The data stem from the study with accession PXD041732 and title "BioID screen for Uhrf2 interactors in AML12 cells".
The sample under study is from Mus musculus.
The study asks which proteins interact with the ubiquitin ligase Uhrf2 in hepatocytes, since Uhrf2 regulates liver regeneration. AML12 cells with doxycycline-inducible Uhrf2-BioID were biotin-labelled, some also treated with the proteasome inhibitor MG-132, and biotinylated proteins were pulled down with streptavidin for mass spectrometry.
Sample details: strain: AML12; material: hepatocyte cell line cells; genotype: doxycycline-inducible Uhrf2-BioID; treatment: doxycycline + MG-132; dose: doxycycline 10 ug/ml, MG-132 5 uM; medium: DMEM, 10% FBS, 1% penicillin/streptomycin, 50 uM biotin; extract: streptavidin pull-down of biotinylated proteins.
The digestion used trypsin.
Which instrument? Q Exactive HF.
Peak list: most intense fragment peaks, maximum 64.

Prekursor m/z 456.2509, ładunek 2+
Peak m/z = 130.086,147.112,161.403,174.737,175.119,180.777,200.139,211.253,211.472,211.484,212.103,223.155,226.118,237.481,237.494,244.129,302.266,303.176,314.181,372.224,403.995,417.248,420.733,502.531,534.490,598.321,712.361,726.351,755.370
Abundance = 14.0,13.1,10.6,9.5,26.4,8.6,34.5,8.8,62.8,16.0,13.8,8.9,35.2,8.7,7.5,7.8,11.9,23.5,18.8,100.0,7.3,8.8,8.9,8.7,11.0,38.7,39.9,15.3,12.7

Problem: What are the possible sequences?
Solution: AKNPEPQK
Estimated confidence: 99%
Competing matches: none

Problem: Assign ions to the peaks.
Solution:
ion	m/z
y1	147.112
y3	372.224
y5	598.321
y6	712.361
y7++	420.733
b2	200.139
b3	314.181
y1-NH3	130.086
internal NP	212.103
internal PQ	226.118

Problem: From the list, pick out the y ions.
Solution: y1, y3, y5, y6 and y7.

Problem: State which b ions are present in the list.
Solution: b2 and b3.